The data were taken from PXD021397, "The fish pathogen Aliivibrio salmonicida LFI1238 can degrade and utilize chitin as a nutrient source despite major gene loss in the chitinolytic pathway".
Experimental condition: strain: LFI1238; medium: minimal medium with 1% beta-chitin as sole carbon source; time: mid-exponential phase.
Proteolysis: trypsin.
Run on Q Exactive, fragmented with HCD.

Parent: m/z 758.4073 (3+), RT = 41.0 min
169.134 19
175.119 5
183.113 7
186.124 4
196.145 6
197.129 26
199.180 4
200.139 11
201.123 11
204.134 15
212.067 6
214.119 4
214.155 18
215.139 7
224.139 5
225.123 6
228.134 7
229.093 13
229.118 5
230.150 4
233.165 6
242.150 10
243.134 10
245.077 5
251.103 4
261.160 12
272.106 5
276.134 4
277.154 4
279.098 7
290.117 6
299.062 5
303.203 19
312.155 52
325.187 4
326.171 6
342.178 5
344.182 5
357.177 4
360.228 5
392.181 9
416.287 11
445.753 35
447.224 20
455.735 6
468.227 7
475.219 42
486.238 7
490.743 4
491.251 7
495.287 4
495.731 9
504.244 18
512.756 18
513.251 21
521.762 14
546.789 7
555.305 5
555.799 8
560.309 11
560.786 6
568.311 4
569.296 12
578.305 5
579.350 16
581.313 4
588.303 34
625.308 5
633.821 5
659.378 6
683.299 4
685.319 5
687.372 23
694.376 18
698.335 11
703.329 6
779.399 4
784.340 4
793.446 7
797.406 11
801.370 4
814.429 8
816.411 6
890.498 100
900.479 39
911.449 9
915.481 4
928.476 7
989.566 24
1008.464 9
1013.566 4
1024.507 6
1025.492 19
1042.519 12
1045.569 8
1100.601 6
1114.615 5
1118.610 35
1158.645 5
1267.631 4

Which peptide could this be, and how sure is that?
QLTKDEVNNIEVPVDYIVGK (high)

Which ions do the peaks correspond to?
169.134 = VP-CO internal | 186.124 = y2-H2O | 197.129 = VP internal | 200.139 = NI-CO internal | 201.123 = EV-CO internal | 204.134 = y2 | 214.119 = VN internal | 214.155 = a2 | 215.139 = LT internal | 224.139 = b2-H2O | 225.123 = b2-NH3 | 228.134 = NI internal | 229.093 = NN internal | 229.118 = EV internal | 230.150 = TK internal | 242.150 = b2 | 243.134 = IE internal | 245.077 = DE internal | 251.103 = DY-CO internal | 277.154 = YI internal | 279.098 = DY internal | 303.203 = y3 | 312.155 = PVD internal | 325.187 = b3-H2O | 326.171 = b3-NH3 | 342.178 = NNI internal | 357.177 = NIE internal | 392.181 = DYI internal | 416.287 = y4 | 445.753 = y8²⁺ | 455.735 = b8-H2O²⁺ | 475.219 = PVDY internal | 491.251 = VDYI internal | 495.287 = y9²⁺ | 512.756 = b9-H2O²⁺ | 513.251 = b9-NH3²⁺ | 521.762 = b9²⁺ | 568.311 = b5-H2O | 569.296 = b5-NH3 | 578.305 = b10²⁺ | 579.350 = y5 | 588.303 = PVDYI internal | 633.821 = b11-H2O²⁺ | 687.372 = PVDYIV internal | 694.376 = y6 | 698.335 = b6-NH3 | 793.446 = y7 | 797.406 = b7-NH3 | 814.429 = b7 | 890.498 = y8 | 900.479 = a8 | 911.449 = b8-NH3 | 928.476 = b8 | 989.566 = y9 | 1024.507 = b9-H2O | 1025.492 = b9-NH3 | 1042.519 = b9 | 1100.601 = y10-H2O | 1118.610 = y10

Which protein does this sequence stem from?
DNA-directed RNA polymerase subunit beta (rpoB, B6ENR3), residues 276 to 295.

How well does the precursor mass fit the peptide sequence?
+2.2 ppm, based on a calculated m/z of 758.4056.